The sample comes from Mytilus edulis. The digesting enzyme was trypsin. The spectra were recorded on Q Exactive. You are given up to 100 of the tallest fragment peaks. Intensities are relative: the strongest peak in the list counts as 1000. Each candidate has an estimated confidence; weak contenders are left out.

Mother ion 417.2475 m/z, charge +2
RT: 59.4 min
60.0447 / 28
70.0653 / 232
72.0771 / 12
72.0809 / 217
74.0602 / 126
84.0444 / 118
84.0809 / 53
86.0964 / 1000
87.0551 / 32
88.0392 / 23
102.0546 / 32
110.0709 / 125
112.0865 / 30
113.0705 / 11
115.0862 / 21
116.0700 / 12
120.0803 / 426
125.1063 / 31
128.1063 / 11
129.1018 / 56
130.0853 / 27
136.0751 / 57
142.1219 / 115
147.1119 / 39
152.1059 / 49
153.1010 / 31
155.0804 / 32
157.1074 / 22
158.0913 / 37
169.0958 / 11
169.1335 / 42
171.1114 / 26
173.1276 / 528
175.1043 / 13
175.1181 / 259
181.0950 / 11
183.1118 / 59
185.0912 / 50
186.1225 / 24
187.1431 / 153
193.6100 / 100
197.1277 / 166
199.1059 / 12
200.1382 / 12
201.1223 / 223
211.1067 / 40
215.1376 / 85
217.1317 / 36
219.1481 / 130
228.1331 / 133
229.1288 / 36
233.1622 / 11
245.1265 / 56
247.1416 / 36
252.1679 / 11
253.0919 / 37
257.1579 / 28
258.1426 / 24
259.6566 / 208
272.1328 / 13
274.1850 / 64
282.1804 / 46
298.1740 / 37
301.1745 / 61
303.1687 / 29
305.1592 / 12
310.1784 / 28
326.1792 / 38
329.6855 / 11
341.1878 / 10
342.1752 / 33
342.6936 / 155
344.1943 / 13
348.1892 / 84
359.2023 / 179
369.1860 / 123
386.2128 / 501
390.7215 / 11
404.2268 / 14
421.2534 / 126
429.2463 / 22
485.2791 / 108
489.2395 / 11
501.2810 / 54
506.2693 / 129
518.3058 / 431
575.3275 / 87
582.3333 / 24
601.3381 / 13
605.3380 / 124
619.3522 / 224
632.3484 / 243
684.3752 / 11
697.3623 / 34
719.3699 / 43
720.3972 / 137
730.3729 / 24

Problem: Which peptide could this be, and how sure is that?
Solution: LTTPFVR
Estimated confidence: secure
Alternative assignments: none

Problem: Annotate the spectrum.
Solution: immonium L/I (86.0964) | y4 (518.3058) | immonium F (120.0803) | y1 (175.1181) | immonium P (70.0653) | y5 (619.3522) | immonium V (72.0809) | y4++ (259.6566) | b2-H2O (197.1277) | a2 (187.1431) | y6 (720.3972) | int(FV-CO) (219.1481) | y3 (421.2534) | immonium T (74.0602) | b2 (215.1376) | y2 (274.1850) | y5-H2O++ (301.1745) | int(PF) (245.1265) | y4-NH3 (501.2810) | b3-H2O (298.1740) | y1-NH3 (158.0913) | int(FV) (247.1416) | int(PF-CO) (217.1317) | immonium R-NH3 (112.0865) | y2-NH3 (257.1579) | y5++ (310.1784) | int(TP-CO) (171.1114) | y1-H2O (157.1074) | y3-NH3 (404.2268) | int(PFV) (344.1943) | y5-H2O (601.3381) | int(TP) (199.1059) | int(TP-H2O) (181.0950)

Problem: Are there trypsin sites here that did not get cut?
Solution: No missed cleavages.

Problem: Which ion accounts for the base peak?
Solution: m/z 86.0964 is immonium L/I: the immonium ion of leucine or isoleucine.

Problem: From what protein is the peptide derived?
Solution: NADH-ubiquinone oxidoreductase 75 kDa subunit, mitochondrial (MEDL_3573, A0A8S3Q200), residues 327 to 333; it is shared, with other genes numbering 1.

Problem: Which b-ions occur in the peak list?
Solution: b2.